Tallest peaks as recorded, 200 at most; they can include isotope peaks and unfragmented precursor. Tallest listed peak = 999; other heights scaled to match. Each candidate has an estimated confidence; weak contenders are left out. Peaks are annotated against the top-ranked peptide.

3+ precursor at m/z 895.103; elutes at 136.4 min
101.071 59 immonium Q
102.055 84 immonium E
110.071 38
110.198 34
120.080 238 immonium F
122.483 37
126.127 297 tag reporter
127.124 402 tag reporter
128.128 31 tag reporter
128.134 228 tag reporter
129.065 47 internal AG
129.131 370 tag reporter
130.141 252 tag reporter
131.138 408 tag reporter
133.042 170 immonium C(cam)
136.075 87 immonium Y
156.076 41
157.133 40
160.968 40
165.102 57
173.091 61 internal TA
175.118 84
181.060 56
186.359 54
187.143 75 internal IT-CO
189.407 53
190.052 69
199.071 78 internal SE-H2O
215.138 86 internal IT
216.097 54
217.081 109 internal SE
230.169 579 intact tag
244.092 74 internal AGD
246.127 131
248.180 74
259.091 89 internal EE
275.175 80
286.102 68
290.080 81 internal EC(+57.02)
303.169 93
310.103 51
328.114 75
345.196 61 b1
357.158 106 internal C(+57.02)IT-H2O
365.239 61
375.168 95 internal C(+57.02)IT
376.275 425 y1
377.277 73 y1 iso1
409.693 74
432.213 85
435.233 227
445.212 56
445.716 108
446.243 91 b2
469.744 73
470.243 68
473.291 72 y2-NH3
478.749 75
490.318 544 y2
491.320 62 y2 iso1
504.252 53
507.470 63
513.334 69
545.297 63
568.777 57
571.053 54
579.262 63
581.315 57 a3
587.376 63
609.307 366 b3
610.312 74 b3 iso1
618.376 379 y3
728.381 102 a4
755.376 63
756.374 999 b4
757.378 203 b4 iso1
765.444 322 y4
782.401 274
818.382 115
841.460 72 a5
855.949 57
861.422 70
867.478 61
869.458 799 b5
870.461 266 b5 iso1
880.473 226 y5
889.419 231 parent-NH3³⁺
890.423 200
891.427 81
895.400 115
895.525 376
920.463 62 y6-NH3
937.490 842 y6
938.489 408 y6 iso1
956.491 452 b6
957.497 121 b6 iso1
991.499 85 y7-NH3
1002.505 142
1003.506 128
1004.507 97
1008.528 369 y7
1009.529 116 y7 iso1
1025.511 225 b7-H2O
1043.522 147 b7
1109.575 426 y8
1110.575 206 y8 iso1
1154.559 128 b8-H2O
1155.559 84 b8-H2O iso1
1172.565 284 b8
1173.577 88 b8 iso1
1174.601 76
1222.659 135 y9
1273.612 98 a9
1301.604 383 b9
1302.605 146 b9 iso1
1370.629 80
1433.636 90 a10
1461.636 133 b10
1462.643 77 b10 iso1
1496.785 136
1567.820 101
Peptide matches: {"(+229.16)-DTYFLSSEEC(+57.02)ITAGDFQNK(+229.16)": "99%"}
Modified residues: a TMT 6/10/11-plex tag on the N-terminus, carbamidomethylation on C10 and a TMT 6/10/11-plex tag on K19; Monoisotopic mass: 2682.2889 Da; Share of listed intensity explained: 76%; From protein: NPL4 homolog, ubiquitin recognition factor (NPLOC4, A0ABI7ZIV0); Location: 402-420

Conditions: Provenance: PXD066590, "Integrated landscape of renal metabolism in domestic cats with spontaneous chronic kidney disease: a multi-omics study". The sample material stems from Felis catus. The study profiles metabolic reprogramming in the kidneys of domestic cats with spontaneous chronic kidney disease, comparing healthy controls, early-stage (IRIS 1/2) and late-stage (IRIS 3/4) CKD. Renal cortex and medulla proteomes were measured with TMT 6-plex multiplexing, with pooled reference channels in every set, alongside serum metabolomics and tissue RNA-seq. Sample conditions: material: kidney cortex. Digested with trypsin. For these measurements the instrument was Orbitrap Fusion Lumos.